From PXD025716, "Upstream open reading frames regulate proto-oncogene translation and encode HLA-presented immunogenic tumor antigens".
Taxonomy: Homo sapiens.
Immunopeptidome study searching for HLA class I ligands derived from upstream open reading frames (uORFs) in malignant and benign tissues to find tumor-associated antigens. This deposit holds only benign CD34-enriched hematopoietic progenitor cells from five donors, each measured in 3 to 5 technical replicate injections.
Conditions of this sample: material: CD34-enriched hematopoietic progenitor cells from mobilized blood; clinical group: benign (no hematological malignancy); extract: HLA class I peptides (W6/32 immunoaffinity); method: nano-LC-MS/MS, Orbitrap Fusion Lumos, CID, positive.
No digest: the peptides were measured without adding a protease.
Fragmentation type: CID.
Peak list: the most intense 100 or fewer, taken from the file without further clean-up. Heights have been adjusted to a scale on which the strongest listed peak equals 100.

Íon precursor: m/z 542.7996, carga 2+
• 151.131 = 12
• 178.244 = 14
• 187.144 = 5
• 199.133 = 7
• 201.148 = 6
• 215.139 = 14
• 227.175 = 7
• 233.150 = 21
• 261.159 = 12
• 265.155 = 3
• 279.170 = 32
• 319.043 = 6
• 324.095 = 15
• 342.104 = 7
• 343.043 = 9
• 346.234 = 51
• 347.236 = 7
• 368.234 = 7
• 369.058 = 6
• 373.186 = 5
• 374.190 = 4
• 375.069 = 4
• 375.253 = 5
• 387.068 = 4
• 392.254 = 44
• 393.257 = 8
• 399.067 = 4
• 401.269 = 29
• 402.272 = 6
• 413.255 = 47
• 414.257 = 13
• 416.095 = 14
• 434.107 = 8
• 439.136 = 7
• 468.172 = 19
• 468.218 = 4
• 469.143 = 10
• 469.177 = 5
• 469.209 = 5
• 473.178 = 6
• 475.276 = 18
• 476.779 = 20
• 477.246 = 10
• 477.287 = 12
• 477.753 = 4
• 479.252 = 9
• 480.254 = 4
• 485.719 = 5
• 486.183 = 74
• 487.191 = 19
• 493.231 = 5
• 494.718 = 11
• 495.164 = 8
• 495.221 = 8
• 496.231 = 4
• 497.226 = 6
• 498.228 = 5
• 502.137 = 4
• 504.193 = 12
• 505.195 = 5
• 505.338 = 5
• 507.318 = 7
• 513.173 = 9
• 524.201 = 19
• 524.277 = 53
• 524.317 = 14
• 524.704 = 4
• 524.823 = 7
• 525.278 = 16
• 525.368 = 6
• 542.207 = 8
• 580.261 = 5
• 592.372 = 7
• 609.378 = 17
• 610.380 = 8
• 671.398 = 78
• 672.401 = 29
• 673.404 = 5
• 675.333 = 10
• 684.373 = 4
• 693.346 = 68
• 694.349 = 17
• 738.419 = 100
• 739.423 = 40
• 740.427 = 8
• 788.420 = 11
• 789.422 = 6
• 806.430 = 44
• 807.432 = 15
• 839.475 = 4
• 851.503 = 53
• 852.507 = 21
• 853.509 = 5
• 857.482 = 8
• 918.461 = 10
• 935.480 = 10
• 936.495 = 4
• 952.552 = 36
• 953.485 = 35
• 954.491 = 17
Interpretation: YTLDSILFL
Probability: 99%
Mods: none; Molecular formula: C53H81N9O15; Calculated monoisotopic mass: 1083.5852 Da; Precursor mass error: -0.5 ppm; Explained intensity: 19%; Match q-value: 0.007; From protein: Parafibromin (CDC73, Q6P1J9)
Explained peaks:
| m/z | ion |
|---|---|
| 693.35 | b6 |
| 392.25 | y3 |
| 806.43 | b7 |
| 279.17 | y2 |
| 694.35 | b6 13C |
| 807.43 | b7 13C |
| 261.16 | y2-H2O |
| 788.42 | b7-H2O |
| 935.48 | b8-H2O |
| 675.33 | b6-H2O |
| 393.26 | y3 13C |
| 592.37 | y5 |
| 789.42 | b7-H2O 13C |
| 505.34 | y4 |
| 493.23 | b4 |
| 580.26 | b5 |